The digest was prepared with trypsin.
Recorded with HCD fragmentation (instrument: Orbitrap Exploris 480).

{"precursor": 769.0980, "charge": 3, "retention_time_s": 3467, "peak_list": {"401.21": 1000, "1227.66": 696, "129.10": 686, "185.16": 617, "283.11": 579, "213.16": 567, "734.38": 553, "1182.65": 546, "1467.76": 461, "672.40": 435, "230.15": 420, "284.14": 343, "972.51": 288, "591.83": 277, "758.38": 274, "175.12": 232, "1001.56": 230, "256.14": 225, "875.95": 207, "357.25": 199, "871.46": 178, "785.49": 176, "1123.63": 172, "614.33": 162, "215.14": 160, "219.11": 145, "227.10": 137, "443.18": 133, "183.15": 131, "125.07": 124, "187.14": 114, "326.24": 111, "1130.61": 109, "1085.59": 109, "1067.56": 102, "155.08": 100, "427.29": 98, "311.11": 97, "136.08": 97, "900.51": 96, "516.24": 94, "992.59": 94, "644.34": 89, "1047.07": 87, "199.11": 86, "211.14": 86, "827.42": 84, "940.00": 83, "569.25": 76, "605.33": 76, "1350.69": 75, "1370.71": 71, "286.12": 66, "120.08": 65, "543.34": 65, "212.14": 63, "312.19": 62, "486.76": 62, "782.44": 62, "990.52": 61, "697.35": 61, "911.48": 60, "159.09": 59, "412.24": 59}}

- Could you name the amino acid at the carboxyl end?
  Arginine, symbol R.

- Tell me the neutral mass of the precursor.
  2304.272 Da, found by subtracting 1.00728 from the m/z and multiplying the difference by 3.

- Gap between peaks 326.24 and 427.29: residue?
  The spacing of 101.05 matches threonine (T), whose residue mass is 101.05.

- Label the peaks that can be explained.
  {"internal PG": 155.08, "W immonium": 159.09, "y1": 175.12, "internal PL-CO": 183.15, "a2": 185.16, "internal IT-CO": 187.14, "internal PE-CO": 199.11, "internal PL": 211.14, "internal TK-H2O": 212.14, "b2": 213.16, "internal IT": 215.14, "internal PE": 227.10, "internal TK": 230.15, "internal PW-CO": 256.14, "internal PW": 284.14, "internal PGM": 286.12, "internal PLT": 312.19, "b3": 326.24, "y3": 401.21, "b4": 427.29, "y8 2+": 486.76, "y4": 516.24, "internal PWPGM": 569.25, "y10 2+": 591.83, "y5": 644.34, "y13 2+": 734.38, "y6": 758.38, "y14 2+": 827.42, "y7": 871.46, "y15 2+": 875.95, "y16 2+": 940.00, "y8": 972.51, "y17 2+": 990.52, "b9": 992.59, "b18 2+": 1001.56, "y18 2+": 1047.07, "y9": 1085.59, "b10": 1123.63, "y10": 1182.65, "y12": 1370.71, "y13": 1467.76}

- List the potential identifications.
  1) LVITKPWPGMPLTINKDPER, confident

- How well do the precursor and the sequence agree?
  Theoretical m/z 769.0961; mass error +2.5 ppm.

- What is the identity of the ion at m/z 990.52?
  At m/z 990.52 the ion is y17 2+, which denotes the last 17 residues (TKPWPGMPLTINKDPER), charge 2+.

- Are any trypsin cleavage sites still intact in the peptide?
  The peptide has 1, after K16.